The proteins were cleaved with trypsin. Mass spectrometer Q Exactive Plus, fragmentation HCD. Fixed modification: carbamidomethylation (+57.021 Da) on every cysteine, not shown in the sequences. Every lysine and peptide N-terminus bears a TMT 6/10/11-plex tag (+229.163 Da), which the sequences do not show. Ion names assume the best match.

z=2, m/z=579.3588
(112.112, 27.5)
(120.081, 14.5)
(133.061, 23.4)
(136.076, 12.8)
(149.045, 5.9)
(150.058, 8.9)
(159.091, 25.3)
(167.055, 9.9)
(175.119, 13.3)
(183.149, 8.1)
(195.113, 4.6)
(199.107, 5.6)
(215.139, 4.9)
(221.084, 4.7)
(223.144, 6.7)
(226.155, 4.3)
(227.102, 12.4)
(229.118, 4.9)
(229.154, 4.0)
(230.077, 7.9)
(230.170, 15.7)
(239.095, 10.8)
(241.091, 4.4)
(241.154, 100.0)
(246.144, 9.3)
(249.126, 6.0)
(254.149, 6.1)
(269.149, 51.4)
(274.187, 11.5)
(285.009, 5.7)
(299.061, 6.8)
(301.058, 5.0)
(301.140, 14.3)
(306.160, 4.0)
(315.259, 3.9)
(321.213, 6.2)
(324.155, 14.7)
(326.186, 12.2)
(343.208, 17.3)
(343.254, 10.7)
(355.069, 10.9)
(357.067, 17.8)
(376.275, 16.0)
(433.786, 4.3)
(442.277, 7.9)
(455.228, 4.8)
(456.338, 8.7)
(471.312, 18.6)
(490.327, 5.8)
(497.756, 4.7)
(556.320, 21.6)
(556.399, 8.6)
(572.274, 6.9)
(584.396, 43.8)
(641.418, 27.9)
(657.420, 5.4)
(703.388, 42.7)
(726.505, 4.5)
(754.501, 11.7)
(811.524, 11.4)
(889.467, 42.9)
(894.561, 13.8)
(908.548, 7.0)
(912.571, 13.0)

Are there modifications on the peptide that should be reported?
The answer is no.

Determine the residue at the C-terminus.
Asparagine, i.e. N.

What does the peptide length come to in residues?
9 amino acid residues.

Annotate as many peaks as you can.
  133.061 y1
  246.144 y2
  343.254 b1
  456.338 b2
  584.396 b3
  641.418 b4
  754.501 b5
  811.524 b6
  912.571 b7
  229.118 y2-17
  894.561 b7-18
  315.259 a1
  556.399 a3
  726.505 a5
  230.170 whole tag

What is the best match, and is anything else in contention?
* LLQGLGTLN (high)

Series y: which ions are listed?
y1 and y2.